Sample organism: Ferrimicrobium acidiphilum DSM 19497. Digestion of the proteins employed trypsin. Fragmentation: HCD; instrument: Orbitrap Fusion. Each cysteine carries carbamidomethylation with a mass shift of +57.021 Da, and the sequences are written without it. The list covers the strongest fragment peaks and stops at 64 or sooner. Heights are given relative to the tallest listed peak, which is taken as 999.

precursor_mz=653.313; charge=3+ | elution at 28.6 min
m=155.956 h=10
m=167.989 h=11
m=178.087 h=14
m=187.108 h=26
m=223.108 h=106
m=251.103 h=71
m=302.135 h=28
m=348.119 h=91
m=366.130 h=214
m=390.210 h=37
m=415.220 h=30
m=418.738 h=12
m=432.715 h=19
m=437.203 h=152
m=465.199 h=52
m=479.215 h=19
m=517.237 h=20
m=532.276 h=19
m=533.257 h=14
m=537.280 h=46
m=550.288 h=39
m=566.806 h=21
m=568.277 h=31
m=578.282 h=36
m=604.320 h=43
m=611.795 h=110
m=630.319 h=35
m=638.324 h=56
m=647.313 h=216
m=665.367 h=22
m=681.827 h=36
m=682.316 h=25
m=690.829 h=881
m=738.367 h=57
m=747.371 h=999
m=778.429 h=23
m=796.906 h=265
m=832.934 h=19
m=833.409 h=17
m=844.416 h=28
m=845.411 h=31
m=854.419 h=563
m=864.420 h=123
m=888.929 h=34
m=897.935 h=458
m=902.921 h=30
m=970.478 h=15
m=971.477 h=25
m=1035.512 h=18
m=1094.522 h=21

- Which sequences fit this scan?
  YSDVLSASRDPETFASGR
How sure: almost certain, 99%

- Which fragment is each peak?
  [(223.11, "a2"), (251.10, "b2"), (302.14, "SDV internal"), (348.12, "b3-H2O"), (366.13, "b3"), (390.21, "y4"), (415.22, "SDVL internal"), (432.72, "y8++"), (437.20, "a4"), (465.20, "b4"), (537.28, "y5"), (550.29, "a5"), (568.28, "y10++"), (578.28, "b5"), (611.80, "y11++"), (638.32, "y6"), (647.31, "y12++"), (681.83, "y13-H2O++"), (682.32, "y13-NH3++"), (690.83, "y13++"), (738.37, "y14-H2O++"), (747.37, "y14++"), (796.91, "y15++"), (845.41, "y16-H2O++"), (854.42, "y16++"), (864.42, "y8"), (888.93, "y17-H2O++"), (897.94, "y17++"), (1094.52, "b10")]

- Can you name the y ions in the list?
  y4, y5, y6, y8, y10, y11, y12, y13, y14, y15, y16 and y17.